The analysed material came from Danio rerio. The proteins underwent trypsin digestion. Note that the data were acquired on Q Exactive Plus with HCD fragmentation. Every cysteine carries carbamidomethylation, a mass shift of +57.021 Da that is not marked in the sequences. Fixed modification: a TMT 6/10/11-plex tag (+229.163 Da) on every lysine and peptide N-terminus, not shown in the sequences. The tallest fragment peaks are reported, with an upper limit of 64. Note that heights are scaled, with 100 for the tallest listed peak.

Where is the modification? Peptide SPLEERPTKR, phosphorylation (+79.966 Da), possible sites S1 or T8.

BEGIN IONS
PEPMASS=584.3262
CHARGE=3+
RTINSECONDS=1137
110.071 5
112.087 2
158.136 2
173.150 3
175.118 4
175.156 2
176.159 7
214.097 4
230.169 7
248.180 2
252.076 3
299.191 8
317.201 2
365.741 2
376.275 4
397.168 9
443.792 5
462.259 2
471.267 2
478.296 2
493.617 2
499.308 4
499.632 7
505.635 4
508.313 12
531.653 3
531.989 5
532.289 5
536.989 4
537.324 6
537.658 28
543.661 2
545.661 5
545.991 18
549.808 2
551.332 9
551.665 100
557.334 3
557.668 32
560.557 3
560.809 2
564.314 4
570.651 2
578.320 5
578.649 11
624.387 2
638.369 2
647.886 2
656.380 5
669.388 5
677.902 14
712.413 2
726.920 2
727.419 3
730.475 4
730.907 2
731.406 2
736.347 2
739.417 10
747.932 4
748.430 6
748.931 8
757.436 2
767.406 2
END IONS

ion(s): b1 at 397.168, y6++ at 508.313 and y9++ at 677.902 | fits: S1 | does not fit: T8. The modification is located at S1, i.e. S(ph)PLEERPTKR.

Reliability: 0.99
Marked peaks: R-NH3 immonium 112.087 | y1 175.118 | whole tag 230.169 | y4++ 365.741 | b1 397.168 | y5++ 443.792 | b6-H3PO4++ 462.259 | y6-H2O++ 499.308 | y6++ 508.313 | precursor-H3PO4+++ 551.665 | precursor-H2O+++ 578.320 | precursor-NH3+++ 578.649 | b4-H3PO4 638.369 | y9-NH3++ 669.388 | y9++ 677.902 | y4 730.475 | b4 736.347 | b5-H3PO4 767.406